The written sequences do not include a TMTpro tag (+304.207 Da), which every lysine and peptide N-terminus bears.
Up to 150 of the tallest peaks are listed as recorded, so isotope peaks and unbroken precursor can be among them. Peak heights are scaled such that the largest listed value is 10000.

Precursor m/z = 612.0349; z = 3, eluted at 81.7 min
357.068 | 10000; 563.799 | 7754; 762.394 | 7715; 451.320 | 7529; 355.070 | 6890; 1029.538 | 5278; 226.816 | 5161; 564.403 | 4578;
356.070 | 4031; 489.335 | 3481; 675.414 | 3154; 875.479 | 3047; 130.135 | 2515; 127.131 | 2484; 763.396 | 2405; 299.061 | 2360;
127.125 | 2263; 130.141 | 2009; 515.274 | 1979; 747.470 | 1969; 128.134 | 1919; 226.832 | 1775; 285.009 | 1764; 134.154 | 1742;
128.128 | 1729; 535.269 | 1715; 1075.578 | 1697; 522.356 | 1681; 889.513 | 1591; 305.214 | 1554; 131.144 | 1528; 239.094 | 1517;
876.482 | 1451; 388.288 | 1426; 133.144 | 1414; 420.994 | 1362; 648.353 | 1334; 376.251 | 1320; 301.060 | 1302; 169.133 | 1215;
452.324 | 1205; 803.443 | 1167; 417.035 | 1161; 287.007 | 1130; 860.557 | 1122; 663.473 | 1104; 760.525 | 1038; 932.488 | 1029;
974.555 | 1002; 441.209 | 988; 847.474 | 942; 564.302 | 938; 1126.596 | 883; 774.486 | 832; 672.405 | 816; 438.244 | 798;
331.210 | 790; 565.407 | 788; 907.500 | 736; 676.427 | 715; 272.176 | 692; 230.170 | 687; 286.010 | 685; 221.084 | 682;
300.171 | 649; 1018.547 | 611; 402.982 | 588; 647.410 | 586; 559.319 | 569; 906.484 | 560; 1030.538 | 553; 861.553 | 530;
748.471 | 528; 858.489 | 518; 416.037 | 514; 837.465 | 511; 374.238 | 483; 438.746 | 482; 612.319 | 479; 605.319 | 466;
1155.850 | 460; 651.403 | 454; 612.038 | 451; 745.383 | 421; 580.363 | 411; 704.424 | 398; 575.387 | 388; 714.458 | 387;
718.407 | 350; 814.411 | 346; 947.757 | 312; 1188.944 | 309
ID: DDLNLVLAT(-h2o)AAK, probable
Precursor error: -1.5 ppm
Neutral mass: 1833.083 Da
Fragment annotation: b4 = 762.394; y1 = 451.320; b5 = 875.479; reporter ion = 130.135; reporter ion = 127.131; b4+i = 763.396; reporter ion = 127.125; reporter ion = 130.141; y5 = 747.470; reporter ion = 128.134; reporter ion = 134.154; reporter ion = 128.128; b2 = 535.269; y2 = 522.356; whole tag = 305.214; reporter ion = 131.144; b5+i = 876.482; reporter ion = 133.144; b3 = 648.353; y1+i = 452.324; y6 = 860.557; b6 = 974.555; y4 = 676.427; y6+i = 861.553; y5+i = 748.471; y5^2 = 374.238; p^3 = 612.038; y3-H2O = 575.387

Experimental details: Enzyme: trypsin. Tandem mass spectra were obtained on Orbitrap Fusion Lumos.